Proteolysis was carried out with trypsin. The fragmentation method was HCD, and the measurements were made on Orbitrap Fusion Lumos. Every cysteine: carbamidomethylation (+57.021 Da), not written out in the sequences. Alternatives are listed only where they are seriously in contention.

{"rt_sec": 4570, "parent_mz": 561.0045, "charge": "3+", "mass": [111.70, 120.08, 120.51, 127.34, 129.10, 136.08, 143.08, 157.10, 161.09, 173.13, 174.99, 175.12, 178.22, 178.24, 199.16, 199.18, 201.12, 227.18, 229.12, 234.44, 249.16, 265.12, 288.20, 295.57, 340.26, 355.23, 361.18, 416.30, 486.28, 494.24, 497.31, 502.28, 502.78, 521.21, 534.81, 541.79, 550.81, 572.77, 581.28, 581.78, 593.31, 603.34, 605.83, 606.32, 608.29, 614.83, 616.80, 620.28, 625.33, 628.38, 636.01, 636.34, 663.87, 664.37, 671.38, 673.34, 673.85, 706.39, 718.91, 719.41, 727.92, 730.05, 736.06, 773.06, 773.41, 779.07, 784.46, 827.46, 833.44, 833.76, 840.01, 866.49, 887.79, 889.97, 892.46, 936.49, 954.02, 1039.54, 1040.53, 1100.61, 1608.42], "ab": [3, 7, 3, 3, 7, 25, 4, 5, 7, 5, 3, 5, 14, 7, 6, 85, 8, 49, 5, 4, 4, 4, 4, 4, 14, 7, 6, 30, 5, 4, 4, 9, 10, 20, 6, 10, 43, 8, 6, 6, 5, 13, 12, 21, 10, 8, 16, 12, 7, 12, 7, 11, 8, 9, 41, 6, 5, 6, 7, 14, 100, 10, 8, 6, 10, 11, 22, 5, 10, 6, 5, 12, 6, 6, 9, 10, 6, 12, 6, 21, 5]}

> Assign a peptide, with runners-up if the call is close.
LLLIQPHHTPDLRK
Confidence in the match: 99%
Competing matches: -

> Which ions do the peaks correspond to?
129.10 y1-H2O, 199.18 a2, 201.12 DL-CO internal, 227.18 b2, 229.12 DL internal, 340.26 b3, 416.30 y3, 502.28 y8^2, 502.78 y8^2 M+1, 550.81 y9^2, 605.83 y10-H2O^2, 606.32 y10-NH3^2, 614.83 y10^2, 628.38 y5, 671.38 y11^2, 718.91 y12-H2O^2, 727.92 y12^2, 784.46 y13^2, 866.49 y7, 1100.61 y9

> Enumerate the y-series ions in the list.
y3, y5, y7, y8, y9, y10, y11, y12 and y13.

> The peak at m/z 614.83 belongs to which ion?
The signal at m/z 614.83 corresponds to y10^2, namely the last 10 residues (QPHHTPDLRK), charge 2+.